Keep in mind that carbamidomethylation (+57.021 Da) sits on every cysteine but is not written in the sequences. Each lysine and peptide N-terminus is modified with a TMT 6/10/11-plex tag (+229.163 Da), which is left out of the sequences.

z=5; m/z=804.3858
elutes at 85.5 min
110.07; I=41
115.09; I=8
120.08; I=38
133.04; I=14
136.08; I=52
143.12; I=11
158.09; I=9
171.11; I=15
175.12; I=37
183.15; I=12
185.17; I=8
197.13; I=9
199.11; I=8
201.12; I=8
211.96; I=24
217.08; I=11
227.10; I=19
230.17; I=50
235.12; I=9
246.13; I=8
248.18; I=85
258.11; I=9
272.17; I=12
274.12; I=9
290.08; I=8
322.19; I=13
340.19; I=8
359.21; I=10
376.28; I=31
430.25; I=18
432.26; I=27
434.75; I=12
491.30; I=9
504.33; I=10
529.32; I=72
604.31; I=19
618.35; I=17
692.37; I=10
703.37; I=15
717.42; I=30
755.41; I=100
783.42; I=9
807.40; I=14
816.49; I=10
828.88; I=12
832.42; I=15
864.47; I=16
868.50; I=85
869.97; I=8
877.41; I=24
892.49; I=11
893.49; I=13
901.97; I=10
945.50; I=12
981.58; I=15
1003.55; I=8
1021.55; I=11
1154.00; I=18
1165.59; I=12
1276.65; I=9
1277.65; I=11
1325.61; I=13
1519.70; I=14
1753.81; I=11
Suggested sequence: EAVPELIVAADTCLCEYTPHGHCGYLEVGDLSGR (99%)
Modified residues: only the fixed ones
Molecular formula: C170[13C]4H270N45[15N]O57S3
Theoretical neutral mass: 4016.8910 Da
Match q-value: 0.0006
Source protein: Delta-aminolevulinic acid dehydratase (hemB, P43087)
Position in protein: 107-140
Measured neutral mass: 4016.893 Da
Stretches of unproven order: P4-E5, V8-L14, C15-T18, G21-H22, G24-Y25, G29-D30, L31-G33
Annotation:
- Imm-H, 110.07
- Imm-C(cam), 133.04
- Imm-Y, 136.08
- int. AV-CO, 143.12
- y(1)-NH3, 158.09
- int. AV, 171.11
- y(1), 175.12
- int. VP, 197.13
- int. TP, 199.11
- int. LS, 201.12
- int. DT, 217.08
- int. PE, 227.10
- intact tag, 230.17
- int. PH, 235.12
- int. CL-CO, 246.13
- int. AAD, 258.11
- int. CL, 274.12
- int. CE, 290.08
- int. PEL, 340.19
- b(1), 359.21
- b(2), 430.25
- y(4), 432.26
- b(3), 529.32
- y(6), 604.31
- y(7), 703.37
- b(5), 755.41
- y(15) 2+, 828.88
- y(8), 832.42
- b(6), 868.50
- y(16) 2+, 877.41
- y(9), 945.50
- b(7), 981.58
- y(20) 2+, 1154.00
- y(11), 1165.59
- y(12), 1325.61
- y(14), 1519.70
- y(16), 1753.81
Likely interfering peptide: GMTVVVADTGDIQSIATFTPR (3+), giving y(2) 272.17, b(4) 618.35, y(6) 692.37, b(5) 717.42, b(6) 816.49, y(8) 892.49

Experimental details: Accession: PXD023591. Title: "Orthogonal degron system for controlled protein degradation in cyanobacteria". Source species: Synechococcus elongatus PCC 7942 = FACHB-805. Digestion was done with trypsin.